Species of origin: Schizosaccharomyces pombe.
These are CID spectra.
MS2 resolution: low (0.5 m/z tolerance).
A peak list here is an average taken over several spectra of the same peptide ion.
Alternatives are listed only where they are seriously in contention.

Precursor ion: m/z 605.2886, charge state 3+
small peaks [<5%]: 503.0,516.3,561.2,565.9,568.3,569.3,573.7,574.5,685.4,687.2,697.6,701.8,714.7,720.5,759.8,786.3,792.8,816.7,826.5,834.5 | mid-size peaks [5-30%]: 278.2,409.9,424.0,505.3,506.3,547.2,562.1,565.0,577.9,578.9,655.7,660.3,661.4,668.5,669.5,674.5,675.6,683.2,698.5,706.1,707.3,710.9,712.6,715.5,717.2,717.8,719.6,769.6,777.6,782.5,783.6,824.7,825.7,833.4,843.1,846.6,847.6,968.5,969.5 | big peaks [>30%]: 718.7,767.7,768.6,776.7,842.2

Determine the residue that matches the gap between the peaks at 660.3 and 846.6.
Observed 186.3, residue mass 186.1, matched to tryptophan (W).

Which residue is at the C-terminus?
K, that is, lysine.

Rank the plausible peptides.
MMQRLWGENYFNPK (prob. 99%)

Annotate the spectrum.
505.3: y4 | 506.3: y4 13C | 547.2: b4 | 565.0: b9-H2O 2+ | 577.9: y9 2+ | 655.7: b10 2+ | 660.3: b5 | 661.4: b5 13C | 668.5: y5 | 669.5: y5 13C | 712.6: y11 2+ | 767.7: y12-H2O 2+ | 776.7: y12 2+ | 782.5: y6 | 783.6: y6 13C | 825.7: b13-H2O 2+ | 842.2: y13 2+ | 846.6: b6 | 847.6: b6 13C | 968.5: y8 | 969.5: y8 13C

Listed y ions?
y4, y5, y6, y8, y9, y11, y12 and y13.

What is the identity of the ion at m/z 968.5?
At m/z 968.5: y8, corresponding to the last 8 residues (GENYFNPK), charge 1+.